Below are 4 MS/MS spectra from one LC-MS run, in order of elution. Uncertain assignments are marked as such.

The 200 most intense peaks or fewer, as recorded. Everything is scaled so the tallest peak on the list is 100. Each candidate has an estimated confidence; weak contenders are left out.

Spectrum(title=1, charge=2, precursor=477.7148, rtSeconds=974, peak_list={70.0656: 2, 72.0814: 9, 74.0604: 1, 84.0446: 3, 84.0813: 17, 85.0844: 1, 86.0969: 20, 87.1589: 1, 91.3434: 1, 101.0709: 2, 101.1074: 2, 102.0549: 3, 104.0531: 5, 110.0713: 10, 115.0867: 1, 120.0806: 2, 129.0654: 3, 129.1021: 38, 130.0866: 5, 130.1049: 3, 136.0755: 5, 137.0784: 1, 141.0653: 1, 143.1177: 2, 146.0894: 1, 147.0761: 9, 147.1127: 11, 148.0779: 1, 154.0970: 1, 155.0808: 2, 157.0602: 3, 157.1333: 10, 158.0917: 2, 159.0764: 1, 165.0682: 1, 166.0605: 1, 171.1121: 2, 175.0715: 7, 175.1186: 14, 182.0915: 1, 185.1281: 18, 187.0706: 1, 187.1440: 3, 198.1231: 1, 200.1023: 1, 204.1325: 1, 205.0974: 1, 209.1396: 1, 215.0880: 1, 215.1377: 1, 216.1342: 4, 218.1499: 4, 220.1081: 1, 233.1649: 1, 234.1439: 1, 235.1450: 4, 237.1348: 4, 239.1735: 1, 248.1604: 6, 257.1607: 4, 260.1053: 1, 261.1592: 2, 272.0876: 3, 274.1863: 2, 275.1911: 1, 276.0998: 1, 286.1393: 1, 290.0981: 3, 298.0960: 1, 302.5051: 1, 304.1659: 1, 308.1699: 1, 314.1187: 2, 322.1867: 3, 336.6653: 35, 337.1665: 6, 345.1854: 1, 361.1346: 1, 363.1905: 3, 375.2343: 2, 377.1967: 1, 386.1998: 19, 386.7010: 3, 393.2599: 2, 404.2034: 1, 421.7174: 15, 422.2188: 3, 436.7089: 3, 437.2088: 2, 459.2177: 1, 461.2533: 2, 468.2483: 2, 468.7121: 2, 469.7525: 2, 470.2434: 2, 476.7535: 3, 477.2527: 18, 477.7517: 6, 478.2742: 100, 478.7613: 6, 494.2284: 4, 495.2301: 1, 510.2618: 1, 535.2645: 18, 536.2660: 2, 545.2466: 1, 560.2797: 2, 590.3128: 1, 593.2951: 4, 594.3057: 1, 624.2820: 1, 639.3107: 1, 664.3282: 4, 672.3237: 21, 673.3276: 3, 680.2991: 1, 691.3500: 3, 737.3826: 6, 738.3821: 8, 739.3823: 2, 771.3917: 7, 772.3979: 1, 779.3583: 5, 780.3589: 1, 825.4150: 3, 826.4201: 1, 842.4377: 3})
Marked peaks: {"147.1127": "y1", "248.1604": "y2", "363.1905": "y3", "494.2284": "y4", "593.2951": "y5", "664.3282": "y6", "779.3583": "y7", "175.0715": "b2", "290.0981": "b3", "361.1346": "b4", "129.1021": "y1-H2O", "130.0866": "y1-NH3", "157.0602": "b2-H2O", "272.0876": "b3-H2O", "147.0761": "a2", "72.0814": "Imm-V", "74.0604": "Imm-T", "84.0813": "Imm-K-NH3", "101.1074": "Imm-K", "104.0531": "Imm-M", "85.0844": "Imm-K-NH3 13C", "130.1049": "y1-H2O 13C", "148.0779": "a2 13C", "495.2301": "y4 13C", "780.3589": "y7 13C"}
Top candidate: SSDAVMDTK isolated at M+1
Confidence: 99%
Competing matches: none
Modifications: none
Molecular formula: C37H64N10O17S
Explained intensity: 23%

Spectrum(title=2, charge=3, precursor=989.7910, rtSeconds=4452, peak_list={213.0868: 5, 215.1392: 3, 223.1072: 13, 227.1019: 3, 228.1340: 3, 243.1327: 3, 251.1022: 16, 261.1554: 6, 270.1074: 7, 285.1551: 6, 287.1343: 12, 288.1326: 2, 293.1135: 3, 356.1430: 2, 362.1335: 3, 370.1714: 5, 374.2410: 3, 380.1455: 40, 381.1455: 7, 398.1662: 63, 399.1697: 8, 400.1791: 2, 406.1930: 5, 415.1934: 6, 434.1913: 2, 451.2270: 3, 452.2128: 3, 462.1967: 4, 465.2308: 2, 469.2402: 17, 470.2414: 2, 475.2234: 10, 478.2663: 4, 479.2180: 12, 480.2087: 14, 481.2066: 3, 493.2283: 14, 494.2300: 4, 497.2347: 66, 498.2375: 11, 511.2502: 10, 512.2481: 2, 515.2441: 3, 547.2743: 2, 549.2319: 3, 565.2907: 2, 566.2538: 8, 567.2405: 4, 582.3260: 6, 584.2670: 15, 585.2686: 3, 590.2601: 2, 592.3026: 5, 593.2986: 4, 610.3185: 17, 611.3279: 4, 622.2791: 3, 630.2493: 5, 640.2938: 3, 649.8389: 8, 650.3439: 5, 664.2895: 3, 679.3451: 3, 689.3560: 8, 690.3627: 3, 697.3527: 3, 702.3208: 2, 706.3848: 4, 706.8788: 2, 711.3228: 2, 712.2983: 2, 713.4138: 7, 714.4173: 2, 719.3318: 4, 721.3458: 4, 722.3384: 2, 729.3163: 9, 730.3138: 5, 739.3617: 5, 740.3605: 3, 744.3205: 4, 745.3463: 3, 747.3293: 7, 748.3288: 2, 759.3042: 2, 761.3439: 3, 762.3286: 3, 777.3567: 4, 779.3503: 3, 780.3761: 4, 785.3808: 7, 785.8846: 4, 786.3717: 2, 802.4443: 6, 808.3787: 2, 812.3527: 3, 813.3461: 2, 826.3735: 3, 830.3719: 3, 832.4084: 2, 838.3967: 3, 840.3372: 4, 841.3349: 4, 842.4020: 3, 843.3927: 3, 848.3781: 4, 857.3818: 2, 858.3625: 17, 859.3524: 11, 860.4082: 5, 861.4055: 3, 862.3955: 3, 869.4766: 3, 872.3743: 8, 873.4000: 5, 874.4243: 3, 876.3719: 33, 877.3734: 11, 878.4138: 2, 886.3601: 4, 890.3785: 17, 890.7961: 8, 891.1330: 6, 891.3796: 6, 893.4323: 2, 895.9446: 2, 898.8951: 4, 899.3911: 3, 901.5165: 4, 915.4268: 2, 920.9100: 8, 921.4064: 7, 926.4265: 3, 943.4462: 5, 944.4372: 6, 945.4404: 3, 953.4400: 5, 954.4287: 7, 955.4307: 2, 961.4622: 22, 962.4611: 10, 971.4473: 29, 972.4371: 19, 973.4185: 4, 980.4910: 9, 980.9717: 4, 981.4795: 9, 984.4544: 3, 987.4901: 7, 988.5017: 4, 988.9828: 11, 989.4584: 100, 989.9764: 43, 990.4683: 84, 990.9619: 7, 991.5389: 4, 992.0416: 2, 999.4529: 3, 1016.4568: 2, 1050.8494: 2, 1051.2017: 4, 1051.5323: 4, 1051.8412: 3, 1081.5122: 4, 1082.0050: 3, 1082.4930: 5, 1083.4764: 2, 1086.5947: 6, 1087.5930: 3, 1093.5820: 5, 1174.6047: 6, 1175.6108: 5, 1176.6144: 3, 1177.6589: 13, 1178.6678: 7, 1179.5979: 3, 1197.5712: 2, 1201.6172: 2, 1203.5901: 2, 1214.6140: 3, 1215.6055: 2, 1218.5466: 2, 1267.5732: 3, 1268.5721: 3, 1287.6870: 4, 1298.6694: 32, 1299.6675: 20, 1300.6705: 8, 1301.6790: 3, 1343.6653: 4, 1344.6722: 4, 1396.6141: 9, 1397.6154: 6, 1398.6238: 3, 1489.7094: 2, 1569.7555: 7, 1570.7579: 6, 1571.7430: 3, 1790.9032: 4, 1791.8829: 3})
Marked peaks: {"261.1554": "y2", "374.2410": "y3", "713.4138": "y6", "987.4901": "y8", "1214.6140": "y10", "1343.6653": "y11", "1569.7555": "y13", "785.3808": "y13++", "1267.5732": "b11", "1396.6141": "b12", "876.3719": "b15++", "984.4544": "y16-H2O++", "714.4173": "y6 13C", "785.8846": "y13++ 13C", "988.5017": "y8 13C", "1268.5721": "b11 13C", "1344.6722": "y11 13C", "1397.6154": "b12 13C", "1398.6238": "b12 13C2", "1570.7579": "y13 13C"}
Top candidate: WKGFSATSDTWEPEENLNC(cam)PELINK isolated at M+2
Confidence: 70%
Competing matches: none of these [30%]

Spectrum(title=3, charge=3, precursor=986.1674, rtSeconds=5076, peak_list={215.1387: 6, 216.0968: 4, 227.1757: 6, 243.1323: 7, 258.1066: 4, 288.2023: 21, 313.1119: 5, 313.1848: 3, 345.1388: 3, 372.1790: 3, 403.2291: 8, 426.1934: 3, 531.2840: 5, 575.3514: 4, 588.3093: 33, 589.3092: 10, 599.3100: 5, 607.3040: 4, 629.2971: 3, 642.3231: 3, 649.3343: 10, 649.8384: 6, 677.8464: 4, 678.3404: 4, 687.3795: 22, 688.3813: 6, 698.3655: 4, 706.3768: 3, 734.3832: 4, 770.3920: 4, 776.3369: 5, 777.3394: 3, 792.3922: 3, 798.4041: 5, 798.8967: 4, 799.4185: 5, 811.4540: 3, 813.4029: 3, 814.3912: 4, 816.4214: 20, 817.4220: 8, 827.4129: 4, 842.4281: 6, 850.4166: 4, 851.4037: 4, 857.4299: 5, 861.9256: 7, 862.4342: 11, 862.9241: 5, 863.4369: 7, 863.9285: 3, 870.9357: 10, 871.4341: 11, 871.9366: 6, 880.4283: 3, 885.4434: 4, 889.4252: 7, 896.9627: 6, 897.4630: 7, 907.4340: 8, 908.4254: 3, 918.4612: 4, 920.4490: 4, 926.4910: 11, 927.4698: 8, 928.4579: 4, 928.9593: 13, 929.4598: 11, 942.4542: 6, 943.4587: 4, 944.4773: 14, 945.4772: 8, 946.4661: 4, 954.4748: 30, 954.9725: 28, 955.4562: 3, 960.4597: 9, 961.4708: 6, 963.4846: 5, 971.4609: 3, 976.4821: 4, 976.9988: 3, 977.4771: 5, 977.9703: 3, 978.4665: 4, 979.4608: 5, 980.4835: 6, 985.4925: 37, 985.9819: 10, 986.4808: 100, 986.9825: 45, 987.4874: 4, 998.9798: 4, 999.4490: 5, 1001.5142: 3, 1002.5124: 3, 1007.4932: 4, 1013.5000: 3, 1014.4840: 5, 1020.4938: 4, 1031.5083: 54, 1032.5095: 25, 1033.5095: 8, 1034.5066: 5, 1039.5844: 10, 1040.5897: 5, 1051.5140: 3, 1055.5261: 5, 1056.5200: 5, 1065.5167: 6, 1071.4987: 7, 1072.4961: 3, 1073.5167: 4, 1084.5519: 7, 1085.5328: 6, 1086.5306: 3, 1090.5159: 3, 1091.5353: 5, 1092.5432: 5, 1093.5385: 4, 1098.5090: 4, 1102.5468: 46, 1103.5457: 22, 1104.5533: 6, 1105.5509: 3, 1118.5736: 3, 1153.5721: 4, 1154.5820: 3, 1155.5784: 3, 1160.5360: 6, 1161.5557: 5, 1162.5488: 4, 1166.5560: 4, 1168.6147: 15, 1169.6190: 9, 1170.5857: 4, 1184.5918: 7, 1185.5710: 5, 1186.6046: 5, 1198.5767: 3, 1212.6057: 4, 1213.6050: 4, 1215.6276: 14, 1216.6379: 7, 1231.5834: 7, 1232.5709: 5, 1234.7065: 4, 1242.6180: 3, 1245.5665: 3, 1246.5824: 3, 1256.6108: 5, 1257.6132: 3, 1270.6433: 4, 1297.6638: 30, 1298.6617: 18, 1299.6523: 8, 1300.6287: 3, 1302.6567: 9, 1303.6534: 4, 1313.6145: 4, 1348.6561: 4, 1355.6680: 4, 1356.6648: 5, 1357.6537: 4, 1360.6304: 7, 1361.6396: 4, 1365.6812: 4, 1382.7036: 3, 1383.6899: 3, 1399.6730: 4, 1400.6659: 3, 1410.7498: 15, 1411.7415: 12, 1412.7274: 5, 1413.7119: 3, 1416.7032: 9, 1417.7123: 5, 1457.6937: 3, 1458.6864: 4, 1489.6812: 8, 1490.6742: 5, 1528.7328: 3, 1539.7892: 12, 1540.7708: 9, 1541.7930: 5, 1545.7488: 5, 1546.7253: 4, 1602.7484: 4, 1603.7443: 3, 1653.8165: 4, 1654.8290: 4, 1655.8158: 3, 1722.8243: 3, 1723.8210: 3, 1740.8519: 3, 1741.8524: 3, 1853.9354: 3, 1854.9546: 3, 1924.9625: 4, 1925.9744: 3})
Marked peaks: {"288.2023": "y2", "403.2291": "y3", "531.2840": "y4", "588.3093": "y5", "687.3795": "y6", "816.4214": "y7", "944.4773": "y8", "1031.5083": "y9", "1102.5468": "y10", "1215.6276": "y11", "1302.6567": "y12", "1416.7032": "y13", "1545.7488": "y14", "1300.6287": "y23++", "227.1757": "b2", "811.4540": "b7", "926.4910": "b8", "1039.5844": "b9", "1168.6147": "b10", "1297.6638": "b11", "649.3343": "b11++", "1410.7498": "b12", "1539.7892": "b13", "770.3920": "b13++", "1653.8165": "b14", "827.4129": "b14++", "1740.8519": "b15", "870.9357": "b15++", "1853.9354": "b16", "927.4698": "b16++", "1924.9625": "b17", "1184.5918": "b21++", "798.4041": "y7-H2O", "1013.5000": "y9-H2O", "1014.4840": "y9-NH3", "1084.5519": "y10-H2O", "1085.5328": "y10-NH3", "599.3100": "y11-H2O++", "1399.6730": "y13-NH3", "1528.7328": "y14-NH3", "885.4434": "y16-H2O++", "1356.6648": "y24-NH3++", "1722.8243": "b15-H2O", "861.9256": "b15-H2O++", "862.4342": "b15-NH3++", "918.4612": "b16-H2O++", "954.4748": "b17-NH3++", "215.1387": "IE-CO internal", "216.0968": "SQ internal", "243.1323": "IE internal", "258.1066": "QE internal", "345.1388": "SQE internal", "589.3092": "y5 13C", "649.8384": "b11++ 13C", "688.3813": "y6 13C", "817.4220": "y7 13C", "871.4341": "b15++ 13C", "871.9366": "b15++ 13C2", "945.4772": "y8 13C", "954.9725": "b17-NH3++ 13C", "1032.5095": "y9 13C", "1033.5095": "y9 13C2", "1034.5066": "y9 13C3", "1040.5897": "b9 13C", "1086.5306": "y10-NH3 13C", "1103.5457": "y10 13C", "1104.5533": "y10 13C2", "1105.5509": "y10 13C3", "1169.6190": "b10 13C", "1216.6379": "y11 13C", "1298.6617": "b11 13C", "1303.6534": "y12 13C", "1400.6659": "y13-NH3 13C", "1411.7415": "b12 13C", "1417.7123": "y13 13C", "1654.8290": "b14 13C", "1723.8210": "b15-H2O 13C", "1741.8524": "b15 13C", "1854.9546": "b16 13C", "1925.9744": "b17 13C"}
Top candidate: IIEDARLDLEEIENSLASQEVGQDLR isolated at M+1
Confidence: 99%
Competing matches: none
Modifications: none
Molecular formula: C124H207N35O48
Explained intensity: 52%

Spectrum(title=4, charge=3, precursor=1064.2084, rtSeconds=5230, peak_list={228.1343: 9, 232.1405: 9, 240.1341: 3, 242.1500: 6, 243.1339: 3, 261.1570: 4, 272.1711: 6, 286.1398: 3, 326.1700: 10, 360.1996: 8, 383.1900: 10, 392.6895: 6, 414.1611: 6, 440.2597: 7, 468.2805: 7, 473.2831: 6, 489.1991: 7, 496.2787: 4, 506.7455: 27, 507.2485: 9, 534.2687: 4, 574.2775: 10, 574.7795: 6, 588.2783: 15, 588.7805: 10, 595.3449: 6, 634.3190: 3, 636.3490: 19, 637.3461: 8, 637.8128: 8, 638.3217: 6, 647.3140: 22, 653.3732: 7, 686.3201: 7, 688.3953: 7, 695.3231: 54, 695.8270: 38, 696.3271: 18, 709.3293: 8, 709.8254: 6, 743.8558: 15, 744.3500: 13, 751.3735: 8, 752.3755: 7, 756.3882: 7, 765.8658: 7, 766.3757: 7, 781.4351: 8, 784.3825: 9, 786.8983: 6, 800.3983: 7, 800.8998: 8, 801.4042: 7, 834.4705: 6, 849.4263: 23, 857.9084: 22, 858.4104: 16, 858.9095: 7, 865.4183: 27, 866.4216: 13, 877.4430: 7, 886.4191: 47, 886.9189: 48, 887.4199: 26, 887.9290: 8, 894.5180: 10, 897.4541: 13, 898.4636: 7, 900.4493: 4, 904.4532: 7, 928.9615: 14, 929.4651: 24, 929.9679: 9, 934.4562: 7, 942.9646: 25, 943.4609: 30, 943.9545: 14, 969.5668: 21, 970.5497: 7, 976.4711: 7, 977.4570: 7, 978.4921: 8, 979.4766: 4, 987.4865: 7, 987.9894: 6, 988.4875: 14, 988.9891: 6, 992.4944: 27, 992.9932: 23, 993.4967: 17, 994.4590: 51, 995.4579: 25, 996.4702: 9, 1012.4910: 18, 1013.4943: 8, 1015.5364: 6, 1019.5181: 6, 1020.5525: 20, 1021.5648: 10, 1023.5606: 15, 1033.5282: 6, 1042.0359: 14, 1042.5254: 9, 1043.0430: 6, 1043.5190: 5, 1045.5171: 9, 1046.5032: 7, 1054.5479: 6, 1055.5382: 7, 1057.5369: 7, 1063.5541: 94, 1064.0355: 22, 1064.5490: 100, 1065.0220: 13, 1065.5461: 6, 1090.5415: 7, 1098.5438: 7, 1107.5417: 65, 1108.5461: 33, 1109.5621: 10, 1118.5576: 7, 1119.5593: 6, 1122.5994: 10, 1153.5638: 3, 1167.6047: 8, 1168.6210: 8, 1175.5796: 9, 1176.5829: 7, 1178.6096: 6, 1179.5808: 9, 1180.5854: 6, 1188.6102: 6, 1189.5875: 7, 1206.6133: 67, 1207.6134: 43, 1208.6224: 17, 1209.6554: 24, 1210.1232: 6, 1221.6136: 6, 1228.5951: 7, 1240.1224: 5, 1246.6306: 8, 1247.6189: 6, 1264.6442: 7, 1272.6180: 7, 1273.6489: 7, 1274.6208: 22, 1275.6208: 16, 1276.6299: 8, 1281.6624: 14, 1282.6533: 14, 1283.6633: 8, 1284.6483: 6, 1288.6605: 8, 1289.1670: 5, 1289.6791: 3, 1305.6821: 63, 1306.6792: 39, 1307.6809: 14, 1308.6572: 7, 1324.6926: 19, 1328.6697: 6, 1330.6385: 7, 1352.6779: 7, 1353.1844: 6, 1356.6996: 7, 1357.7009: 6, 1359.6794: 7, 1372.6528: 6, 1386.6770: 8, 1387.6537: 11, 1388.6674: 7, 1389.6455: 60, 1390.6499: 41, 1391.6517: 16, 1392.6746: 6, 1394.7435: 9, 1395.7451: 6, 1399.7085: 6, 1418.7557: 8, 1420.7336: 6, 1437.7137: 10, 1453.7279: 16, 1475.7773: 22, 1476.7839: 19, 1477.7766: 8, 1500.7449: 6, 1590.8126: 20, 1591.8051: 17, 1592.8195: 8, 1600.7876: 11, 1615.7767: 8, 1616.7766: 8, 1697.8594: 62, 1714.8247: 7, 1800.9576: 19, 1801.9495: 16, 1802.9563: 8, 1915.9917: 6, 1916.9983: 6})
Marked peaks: {"232.1405": "y2", "360.1996": "y3", "473.2831": "y4", "636.3490": "y5", "751.3735": "y6", "865.4183": "y7", "994.4590": "y8", "1107.5417": "y9", "1206.6133": "y10", "1305.6821": "y11", "1418.7557": "y12", "1475.7773": "y13", "1590.8126": "y14", "1800.9576": "y16", "1915.9917": "y17", "647.3140": "b5", "784.3825": "b6", "392.6895": "b6++", "897.4541": "b7", "1012.4910": "b8", "506.7455": "b8++", "588.2783": "b9++", "1274.6208": "b10", "637.8128": "b10++", "1389.6455": "b11", "695.3231": "b11++", "743.8558": "b12++", "800.3983": "b13++", "1714.8247": "b14", "857.9084": "b14++", "886.4191": "b15++", "942.9646": "b16++", "992.4944": "b17++", "1042.0359": "b18++", "1188.6102": "y10-H2O", "1189.5875": "y10-NH3", "1288.6605": "y11-NH3", "786.8983": "y14-H2O++", "766.3757": "b6-H2O", "686.3201": "b11-H2O++", "934.4562": "b16-NH3++", "1033.5282": "b18-NH3++", "1246.6306": "a10", "242.1500": "LQ internal", "243.1339": "IE internal", "286.1398": "IDG internal", "326.1700": "DPI internal", "383.1900": "PIDG internal", "496.2787": "PIDGI internal", "595.3449": "PIDGIV internal", "507.2485": "b8++ 13C", "588.7805": "b9++ 13C", "695.8270": "b11++ 13C", "696.3271": "b11++ 13C2", "752.3755": "y6 13C", "800.8998": "b13++ 13C", "801.4042": "b13++ 13C2", "858.4104": "b14++ 13C", "858.9095": "b14++ 13C2", "866.4216": "y7 13C", "886.9189": "b15++ 13C", "887.4199": "b15++ 13C2", "887.9290": "b15++ 13C3", "898.4636": "b7 13C", "943.4609": "b16++ 13C", "943.9545": "b16++ 13C2", "992.9932": "b17++ 13C", "993.4967": "b17++ 13C2", "995.4579": "y8 13C", "996.4702": "y8 13C2", "1013.4943": "b8 13C", "1108.5461": "y9 13C", "1207.6134": "y10 13C", "1208.6224": "y10 13C2", "1275.6208": "b10 13C", "1276.6299": "b10 13C2", "1306.6792": "y11 13C", "1307.6809": "y11 13C2", "1390.6499": "b11 13C", "1391.6517": "b11 13C2", "1476.7839": "y13 13C", "1477.7766": "y13 13C2", "1591.8051": "y14 13C", "1592.8195": "y14 13C2", "1801.9495": "y16 13C", "1802.9563": "y16 13C2", "1916.9983": "y17 13C"}
Top candidate: RDFIDHLDYVDPIDGIVVIENDYLQGR isolated at M+1
Confidence: 99%
Competing matches: none
Modifications: none
Molecular formula: C143H217N37O46
Explained intensity: 57%

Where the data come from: This one is from Nasonia vitripennis. Digestion was done with trypsin. Instrument for these spectra: Q Exactive HF.